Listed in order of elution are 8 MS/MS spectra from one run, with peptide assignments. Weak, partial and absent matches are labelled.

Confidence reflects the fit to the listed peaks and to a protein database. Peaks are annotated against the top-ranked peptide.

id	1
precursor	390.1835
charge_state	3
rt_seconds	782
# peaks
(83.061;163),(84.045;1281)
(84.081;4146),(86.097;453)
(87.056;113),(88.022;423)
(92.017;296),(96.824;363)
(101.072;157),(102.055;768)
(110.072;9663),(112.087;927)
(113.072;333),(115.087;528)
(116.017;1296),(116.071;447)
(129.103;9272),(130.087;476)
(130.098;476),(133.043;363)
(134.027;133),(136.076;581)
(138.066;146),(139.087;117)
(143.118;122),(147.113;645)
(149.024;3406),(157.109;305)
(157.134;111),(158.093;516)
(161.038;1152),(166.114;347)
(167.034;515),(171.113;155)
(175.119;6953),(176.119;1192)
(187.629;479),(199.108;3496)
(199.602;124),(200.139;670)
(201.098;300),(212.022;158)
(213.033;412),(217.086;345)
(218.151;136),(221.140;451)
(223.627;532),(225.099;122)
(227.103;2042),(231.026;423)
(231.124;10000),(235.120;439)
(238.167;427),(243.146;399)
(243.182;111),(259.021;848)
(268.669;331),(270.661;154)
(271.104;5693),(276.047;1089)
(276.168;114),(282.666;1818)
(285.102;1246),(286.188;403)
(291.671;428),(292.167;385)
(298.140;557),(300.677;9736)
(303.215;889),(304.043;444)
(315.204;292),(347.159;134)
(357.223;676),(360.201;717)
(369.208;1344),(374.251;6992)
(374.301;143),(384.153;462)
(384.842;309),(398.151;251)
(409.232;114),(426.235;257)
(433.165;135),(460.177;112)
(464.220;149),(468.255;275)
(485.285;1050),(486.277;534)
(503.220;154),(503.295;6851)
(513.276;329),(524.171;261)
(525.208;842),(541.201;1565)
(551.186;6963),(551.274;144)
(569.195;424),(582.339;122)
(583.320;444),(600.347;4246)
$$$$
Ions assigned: 175.119 y1, 303.215 y2, 374.251 y3, 187.629 y3^2+, 503.295 y4, 600.347 y5, 300.677 y5^2+, 369.208 y6^2+, 304.043 b2, 569.195 b4, 285.102 b4^2+, 398.151 b6^2+, 157.109 y1-H2O, 158.093 y1-NH3, 286.188 y2-NH3, 357.223 y3-NH3, 485.285 y4-H2O, 243.146 y4-H2O^2+, 582.339 y5-H2O, 583.320 y5-NH3, 291.671 y5-H2O^2+, 292.167 y5-NH3^2+, 360.201 y6-H2O^2+, 551.186 b4-H2O, 116.017 a1, 276.047 a2, 541.201 a4, 199.108 internal PE-CO, 200.139 internal AK, 227.103 internal PE, 235.120 internal HP, 298.140 internal PEA, 426.235 internal PEAK, 84.045 imm E-H2O, 84.081 imm K-NH3, 102.055 imm E, 110.072 imm H, 112.087 imm R-NH3, 133.043 imm C(cam)
Candidate sequences:
  C[+39.9949]C[+57.0215]KHPEAKR [90%]

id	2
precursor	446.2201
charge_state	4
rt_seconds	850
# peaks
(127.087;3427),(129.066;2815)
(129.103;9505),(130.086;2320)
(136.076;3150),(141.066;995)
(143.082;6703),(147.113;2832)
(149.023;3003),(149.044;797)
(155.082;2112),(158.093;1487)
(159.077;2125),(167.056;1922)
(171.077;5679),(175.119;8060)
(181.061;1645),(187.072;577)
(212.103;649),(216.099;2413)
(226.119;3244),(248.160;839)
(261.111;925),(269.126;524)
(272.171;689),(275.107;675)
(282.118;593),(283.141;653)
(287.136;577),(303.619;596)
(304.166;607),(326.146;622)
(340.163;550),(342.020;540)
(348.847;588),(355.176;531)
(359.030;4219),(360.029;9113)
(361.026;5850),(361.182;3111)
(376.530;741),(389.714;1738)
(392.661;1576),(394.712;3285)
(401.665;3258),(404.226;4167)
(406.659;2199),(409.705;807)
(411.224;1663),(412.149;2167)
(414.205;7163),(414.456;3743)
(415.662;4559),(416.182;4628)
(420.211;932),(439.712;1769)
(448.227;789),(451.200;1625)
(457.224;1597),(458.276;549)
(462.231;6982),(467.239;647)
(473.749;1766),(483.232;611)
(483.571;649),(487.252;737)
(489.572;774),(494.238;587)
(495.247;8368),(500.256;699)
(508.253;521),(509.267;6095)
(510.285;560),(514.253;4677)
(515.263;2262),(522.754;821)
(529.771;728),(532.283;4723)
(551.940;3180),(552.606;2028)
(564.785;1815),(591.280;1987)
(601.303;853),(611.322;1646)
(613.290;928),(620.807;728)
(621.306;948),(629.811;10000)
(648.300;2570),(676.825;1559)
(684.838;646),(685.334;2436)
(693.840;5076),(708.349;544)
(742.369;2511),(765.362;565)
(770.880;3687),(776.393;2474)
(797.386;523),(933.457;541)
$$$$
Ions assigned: 175.119 y1, 304.166 y2, 361.182 y3, 462.231 y4, 591.280 y5, 648.300 y6, 776.393 y7, 601.303 y11^2+, 629.811 y12^2+, 420.211 y12^3+, 693.840 y13^2+, 742.369 y14^2+, 495.247 y14^3+, 770.880 y15^2+, 514.253 y15^3+, 551.940 y16^3+, 414.205 y16^4+, 129.066 b2, 158.093 y1-NH3, 287.136 y2-NH3, 620.807 y12-H2O^2+, 621.306 y12-NH3^2+, 684.838 y13-H2O^2+, 685.334 y13-NH3^2+, 283.141 internal GPQ, 340.163 internal GPQG, 414.456 y16^4+ iso1
Candidate sequences:
  GAP[+15.9949]GPQGPRGDKGETGER [70%]

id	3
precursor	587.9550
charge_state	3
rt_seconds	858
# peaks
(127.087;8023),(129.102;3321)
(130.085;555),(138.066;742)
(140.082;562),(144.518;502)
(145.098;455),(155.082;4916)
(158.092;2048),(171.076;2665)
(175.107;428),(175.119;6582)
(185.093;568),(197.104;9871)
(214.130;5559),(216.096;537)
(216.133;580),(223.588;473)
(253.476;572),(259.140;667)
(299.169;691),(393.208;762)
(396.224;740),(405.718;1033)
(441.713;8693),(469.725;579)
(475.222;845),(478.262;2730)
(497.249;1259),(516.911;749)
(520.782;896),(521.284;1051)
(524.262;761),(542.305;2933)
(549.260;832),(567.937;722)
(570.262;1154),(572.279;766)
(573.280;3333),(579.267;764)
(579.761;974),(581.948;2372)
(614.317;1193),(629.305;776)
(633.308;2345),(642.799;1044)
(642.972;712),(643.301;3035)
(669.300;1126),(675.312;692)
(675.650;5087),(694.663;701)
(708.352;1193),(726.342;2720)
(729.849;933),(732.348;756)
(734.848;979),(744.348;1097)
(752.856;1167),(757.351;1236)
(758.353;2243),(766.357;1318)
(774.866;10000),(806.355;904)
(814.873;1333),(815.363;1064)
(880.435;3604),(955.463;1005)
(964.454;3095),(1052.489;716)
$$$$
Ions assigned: 175.119 y1, 478.262 y4, 708.352 y6, 880.435 y8, 1052.489 y10, 633.308 y12^2+, 726.342 y14^2+, 774.866 y15^2+, 516.911 y15^3+, 214.130 b2, 497.249 b5, 441.713 b9^2+, 642.799 b13^2+, 158.092 y1-NH3, 259.140 y2-NH3, 766.357 y15-NH3^2+, 197.104 b2-NH3, 734.848 b15-H2O^2+, 581.948 p-H2O^3+, 127.087 internal PG-CO, 155.082 internal PG
Candidate sequences:
  GRPGEGRGN[+0.9840]TATETTTR [99%]

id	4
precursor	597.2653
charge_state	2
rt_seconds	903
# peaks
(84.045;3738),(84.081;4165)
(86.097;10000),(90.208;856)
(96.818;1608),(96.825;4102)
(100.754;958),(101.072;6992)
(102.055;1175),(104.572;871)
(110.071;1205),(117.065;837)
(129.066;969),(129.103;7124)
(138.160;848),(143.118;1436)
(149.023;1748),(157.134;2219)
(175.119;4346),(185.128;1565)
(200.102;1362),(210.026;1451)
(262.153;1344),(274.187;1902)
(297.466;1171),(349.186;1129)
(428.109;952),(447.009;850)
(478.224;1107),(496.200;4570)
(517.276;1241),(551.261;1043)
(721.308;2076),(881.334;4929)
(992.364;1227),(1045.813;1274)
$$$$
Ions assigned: 175.119 y1, 262.153 y2, 349.186 y3, 478.224 y4, 721.308 y6, 881.334 y7, 185.128 b2, 992.364 y8-NH3, 496.200 y8-H2O^2+, 157.134 a2, 200.102 internal AQ, 84.045 imm Q-NH3, 86.097 imm L/I, 101.072 imm Q
Candidate sequences:
  LAQC[+57.0215]QDQ[+0.9840]SSR [95%]

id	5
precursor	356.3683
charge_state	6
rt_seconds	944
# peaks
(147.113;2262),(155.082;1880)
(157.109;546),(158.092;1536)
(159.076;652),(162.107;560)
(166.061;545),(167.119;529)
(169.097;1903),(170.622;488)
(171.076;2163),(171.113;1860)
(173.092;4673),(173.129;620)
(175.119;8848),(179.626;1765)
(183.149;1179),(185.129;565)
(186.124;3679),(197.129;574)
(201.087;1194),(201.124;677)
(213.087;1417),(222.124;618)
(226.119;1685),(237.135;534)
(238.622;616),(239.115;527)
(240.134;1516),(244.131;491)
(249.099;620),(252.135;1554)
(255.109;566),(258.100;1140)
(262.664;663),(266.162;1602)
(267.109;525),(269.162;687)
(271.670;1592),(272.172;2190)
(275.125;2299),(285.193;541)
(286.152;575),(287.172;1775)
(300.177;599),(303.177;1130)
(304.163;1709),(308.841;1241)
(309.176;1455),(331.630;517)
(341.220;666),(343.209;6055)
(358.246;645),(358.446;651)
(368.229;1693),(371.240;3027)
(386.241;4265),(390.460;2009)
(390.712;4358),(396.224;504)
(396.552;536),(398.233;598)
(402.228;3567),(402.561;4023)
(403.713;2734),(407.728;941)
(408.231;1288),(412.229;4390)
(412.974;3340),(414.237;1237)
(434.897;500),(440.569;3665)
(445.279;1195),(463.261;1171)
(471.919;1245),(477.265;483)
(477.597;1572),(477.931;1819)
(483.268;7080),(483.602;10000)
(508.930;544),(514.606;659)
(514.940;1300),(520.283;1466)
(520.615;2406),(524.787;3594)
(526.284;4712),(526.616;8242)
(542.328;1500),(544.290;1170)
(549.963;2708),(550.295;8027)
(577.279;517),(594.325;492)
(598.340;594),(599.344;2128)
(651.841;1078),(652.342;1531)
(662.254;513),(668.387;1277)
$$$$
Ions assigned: 175.119 y1, 371.240 y3, 343.209 y6^2+, 407.728 y7^2+, 524.787 y9^2+, 402.228 y10^3+, 440.569 y11^3+, 526.284 y13^3+, 549.963 y14^3+, 186.124 b2, 287.172 b3, 386.241 b4, 157.109 y1-H2O, 158.092 y1-NH3, 668.387 y6-NH3, 594.325 y10-NH3^2+, 651.841 y11-NH3^2+, 169.097 b2-NH3, 269.162 b3-H2O, 368.229 b4-H2O, 358.246 a4, 412.229 internal GTRP, 402.561 y10^3+ iso1, 408.231 y7^2+ iso1, 526.616 y13^3+ iso1, 550.295 y14^3+ iso1, 652.342 y11-NH3^2+ iso1
Candidate sequences:
  KGTVVAEKDRPHEGTRPVR via the M+1 peak [99%]

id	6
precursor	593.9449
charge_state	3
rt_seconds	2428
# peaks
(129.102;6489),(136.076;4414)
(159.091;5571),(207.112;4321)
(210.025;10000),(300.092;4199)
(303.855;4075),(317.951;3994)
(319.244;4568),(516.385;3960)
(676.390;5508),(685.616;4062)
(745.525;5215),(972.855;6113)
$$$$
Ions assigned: nothing assigned
Candidate sequences:
  KPVRVC[+57.0215]DAC[+57.0215]FN[+0.9840]DLQG [25%]
  KPVRVC[+57.0215]DAC[+57.0215]FNDLQ[+0.9840]G [10%]
  KPVRVC[+57.0215]DAC[+57.0215]FNDLQG via the M+1 peak [5%]

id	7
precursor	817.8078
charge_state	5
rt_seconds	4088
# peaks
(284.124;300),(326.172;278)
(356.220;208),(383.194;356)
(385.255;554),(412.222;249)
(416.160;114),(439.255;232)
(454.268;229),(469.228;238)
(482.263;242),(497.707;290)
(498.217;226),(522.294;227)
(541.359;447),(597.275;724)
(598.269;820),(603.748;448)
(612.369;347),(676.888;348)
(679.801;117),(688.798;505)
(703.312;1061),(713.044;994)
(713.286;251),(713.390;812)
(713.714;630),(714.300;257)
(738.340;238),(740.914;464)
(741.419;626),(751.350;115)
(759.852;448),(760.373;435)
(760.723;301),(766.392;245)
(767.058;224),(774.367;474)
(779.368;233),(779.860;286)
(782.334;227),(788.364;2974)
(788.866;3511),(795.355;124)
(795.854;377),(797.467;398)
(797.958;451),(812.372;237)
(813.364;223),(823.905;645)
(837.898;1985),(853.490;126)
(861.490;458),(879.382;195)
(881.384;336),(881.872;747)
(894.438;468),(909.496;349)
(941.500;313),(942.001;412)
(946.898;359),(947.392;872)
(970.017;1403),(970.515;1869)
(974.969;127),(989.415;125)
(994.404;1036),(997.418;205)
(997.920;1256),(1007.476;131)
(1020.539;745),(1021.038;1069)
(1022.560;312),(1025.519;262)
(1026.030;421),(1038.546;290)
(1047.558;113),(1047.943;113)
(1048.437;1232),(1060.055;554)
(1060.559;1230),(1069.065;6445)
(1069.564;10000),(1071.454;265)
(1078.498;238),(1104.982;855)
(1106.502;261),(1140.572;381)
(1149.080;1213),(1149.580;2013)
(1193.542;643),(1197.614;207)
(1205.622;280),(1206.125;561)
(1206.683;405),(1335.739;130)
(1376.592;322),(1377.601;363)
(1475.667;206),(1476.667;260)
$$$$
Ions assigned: 385.255 y3, 541.359 y4, 612.369 y10^2+, 676.888 y11^2+, 740.914 y12^2+, 797.467 y13^2+, 861.490 y14^2+, 941.500 y15^2+, 970.017 y16^2+, 1020.539 y17^2+, 1069.065 y18^2+, 713.044 y18^3+, 1149.080 y19^2+, 766.392 y19^3+, 1205.622 y20^2+, 412.222 b4, 1007.476 b10, 1078.498 b11, 1193.542 b12, 597.275 b12^2+, 703.312 b14^2+, 759.852 b15^2+, 788.364 b16^2+, 837.898 b17^2+, 894.438 b18^2+, 909.496 y7-NH3, 1022.560 y8-NH3, 1206.683 y10-NH3, 1335.739 y11-NH3, 1060.055 y18-H2O^2+, 1060.559 y18-NH3^2+, 1140.572 y19-NH3^2+, 751.350 b15-NH3^2+, 779.368 b16-H2O^2+, 779.860 b16-NH3^2+, 284.124 internal APD, 326.172 internal PDL, 383.194 internal PDLG, 416.160 internal C[+57.0215]PTG, 482.263 internal PDLGV, 741.419 y12^2+ iso1, 788.866 b16^2+ iso1, 942.001 y15^2+ iso1, 970.515 y16^2+ iso1, 1021.038 y17^2+ iso1, 1069.564 y18^2+ iso1, 1149.580 y19^2+ iso1, 1206.125 y20^2+ iso1
Candidate sequences:
  KAPDAGGC[+57.0215]LHADPDLGVLC[+57.0215]PTGC[+57.0215]QLQEALLQQERPIR via the M+1 peak [90%]

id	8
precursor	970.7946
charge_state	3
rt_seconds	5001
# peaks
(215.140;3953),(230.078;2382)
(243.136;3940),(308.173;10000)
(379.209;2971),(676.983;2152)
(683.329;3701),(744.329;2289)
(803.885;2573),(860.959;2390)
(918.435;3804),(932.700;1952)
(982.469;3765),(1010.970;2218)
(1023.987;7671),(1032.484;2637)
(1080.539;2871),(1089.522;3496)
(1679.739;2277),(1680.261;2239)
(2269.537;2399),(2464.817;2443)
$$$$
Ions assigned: 308.173 b3, 379.209 b4, 1080.539 b10, 918.435 b16^2+, 982.469 b17^2+, 1089.522 b19^2+, 1023.987 b18-H2O^2+, 215.140 internal TL, 243.136 internal LE
Candidate sequences:
  VAHAKEEN[+0.9840]LSMHQMLDQTLLELNNM [50%]
  VAHAKEENLSMHQMLDQ[+0.9840]TLLELNNM [10%]
  VAHAKEENLSMHQ[+0.9840]MLDQTLLELNNM [10%]

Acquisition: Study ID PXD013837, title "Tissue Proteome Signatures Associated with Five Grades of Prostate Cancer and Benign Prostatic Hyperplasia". Source organism: Homo sapiens. Radical prostatectomy tissue in RNAlater, lysed in 6 M urea/DTT, reduced, alkylated, trypsin digested, HLB SPE desalted; nanoLC C18 reversed phase, Orbitrap positive-mode data-dependent HCD, label-free. Conditions of this sample: material: prostate tissue; clinical group: benign prostatic hyperplasia. The proteins had been digested by trypsin. Precursors were fragmented using HCD; instrument: Q Exactive.